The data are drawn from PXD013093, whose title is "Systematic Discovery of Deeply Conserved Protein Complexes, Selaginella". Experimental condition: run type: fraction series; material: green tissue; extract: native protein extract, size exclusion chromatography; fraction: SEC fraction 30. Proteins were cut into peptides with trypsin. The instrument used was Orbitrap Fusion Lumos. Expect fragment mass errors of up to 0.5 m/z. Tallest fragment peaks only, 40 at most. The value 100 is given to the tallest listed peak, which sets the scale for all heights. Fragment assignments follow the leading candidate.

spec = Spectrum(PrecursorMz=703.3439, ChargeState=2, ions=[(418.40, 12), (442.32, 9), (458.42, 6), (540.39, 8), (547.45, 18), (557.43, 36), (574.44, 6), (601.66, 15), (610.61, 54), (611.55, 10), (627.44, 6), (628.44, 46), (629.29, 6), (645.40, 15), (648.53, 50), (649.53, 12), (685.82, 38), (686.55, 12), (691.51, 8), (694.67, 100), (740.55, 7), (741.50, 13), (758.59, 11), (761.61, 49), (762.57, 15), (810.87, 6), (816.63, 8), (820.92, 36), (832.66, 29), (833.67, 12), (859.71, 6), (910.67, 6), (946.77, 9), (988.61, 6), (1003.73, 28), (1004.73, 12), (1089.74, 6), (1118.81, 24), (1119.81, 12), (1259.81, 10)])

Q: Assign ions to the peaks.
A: 418.40 y4 | 547.45 y5 +E | 648.53 y6 +T | 761.61 y7 +L | 832.66 y8 +A | 946.77 y9 +N | 1003.73 y10 +G | 1118.81 y11 +D | 610.61 y12++ +T | 574.44 b6 | 645.40 b7 +A | 758.59 b8 +L | 859.71 b9 +T | 988.61 b10 +E | 1089.74 b11 +T | 1259.81 b13 +GI | 601.66 y12-H2O++ | 442.32 b5-H2O | 557.43 b6-NH3 | 627.44 b7-H2O | 628.44 b7-NH3 | 740.55 b8-H2O | 741.50 b8-NH3 | 694.67 p-H2O++ | 629.29 b7-NH3 13C | 649.53 y6 13C | 762.57 y7 13C | 833.67 y8 13C | 1004.73 y10 13C | 1119.81 y11 13C

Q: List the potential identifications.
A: DATDGNALTETGIK - 0.99

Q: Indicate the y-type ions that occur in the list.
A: y4, y5, y6, y7, y8, y9, y10, y11 and y12.

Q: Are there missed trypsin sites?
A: No site was missed.